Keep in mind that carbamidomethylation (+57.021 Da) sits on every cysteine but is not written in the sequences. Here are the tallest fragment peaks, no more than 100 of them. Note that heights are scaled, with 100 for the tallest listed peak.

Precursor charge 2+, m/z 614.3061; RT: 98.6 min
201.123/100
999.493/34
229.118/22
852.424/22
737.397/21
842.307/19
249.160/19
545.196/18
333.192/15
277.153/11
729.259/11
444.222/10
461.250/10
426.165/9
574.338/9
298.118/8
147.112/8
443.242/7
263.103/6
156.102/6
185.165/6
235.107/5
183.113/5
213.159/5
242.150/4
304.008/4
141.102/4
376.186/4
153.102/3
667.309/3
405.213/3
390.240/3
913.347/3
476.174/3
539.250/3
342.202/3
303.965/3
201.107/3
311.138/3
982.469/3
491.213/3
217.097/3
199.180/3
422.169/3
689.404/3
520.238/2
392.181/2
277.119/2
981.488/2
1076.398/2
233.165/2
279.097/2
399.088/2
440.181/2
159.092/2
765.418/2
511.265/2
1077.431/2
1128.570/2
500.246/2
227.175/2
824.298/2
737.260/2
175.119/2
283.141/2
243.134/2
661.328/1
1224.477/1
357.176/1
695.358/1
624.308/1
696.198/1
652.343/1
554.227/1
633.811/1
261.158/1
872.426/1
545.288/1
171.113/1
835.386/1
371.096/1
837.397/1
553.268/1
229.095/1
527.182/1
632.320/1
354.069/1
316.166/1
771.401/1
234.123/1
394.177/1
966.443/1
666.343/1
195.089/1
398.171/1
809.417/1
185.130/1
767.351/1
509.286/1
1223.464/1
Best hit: DIFDYIQWK - 0.99
Calculated monoisotopic mass: 1226.5972 Da
Mass error: +0.4 ppm
Matched intensity: 65%
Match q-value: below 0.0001
Protein's organism: Bos taurus
Marked peaks:
147.112: y1
333.192: y2
461.250: y3
574.338: y4
737.397: y5
852.424: y6
999.493: y7
500.246: y7^2
229.118: b2
376.186: b3
491.213: b4
316.166: y2-17
443.242: y3-18
444.222: y3-17
981.488: y7-18
982.469: y7-17
201.123: a2
233.165: IF-28 internal
235.107: FD-28 internal
242.150: IQ internal
249.160: YI-28 internal
261.158: IF internal
263.103: FD internal
277.153: YI internal
279.097: DY internal
392.181: DYI internal
405.213: YIQ internal
426.165: FDY internal
520.238: DYIQ internal
539.250: IFDY internal
159.092: imm. W

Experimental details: The sample is from Bos taurus. Recorded for this sample: material: testes parenchyma. Proteins were cut into peptides with trypsin. Instrument: Q Exactive (fragmentation by HCD).